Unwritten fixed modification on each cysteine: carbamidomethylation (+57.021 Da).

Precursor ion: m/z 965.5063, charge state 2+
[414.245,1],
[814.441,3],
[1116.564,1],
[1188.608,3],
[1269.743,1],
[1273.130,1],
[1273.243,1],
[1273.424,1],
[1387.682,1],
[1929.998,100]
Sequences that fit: {"GLEILTDMSRPVQLSDR": "low"}
Precursor neutral mass: 1928.998 Da
Fragment ions:
y7	814.441
b10	1116.564
y10	1188.608
y12-NH3	1387.682
prec	1929.998

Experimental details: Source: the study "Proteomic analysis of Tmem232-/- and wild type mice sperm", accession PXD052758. Sample from Mus musculus. Conditions of this sample: material: sperm from caudal epididymis; time: 8 weeks old; multiplexed genotypes: Tmem232 knockout and wild type. For digestion, trypsin was used. Tandem mass spectra were obtained on timsTOF Pro. Processing: isotope clusters collapsed and converted to charge 1; other peaks left as measured.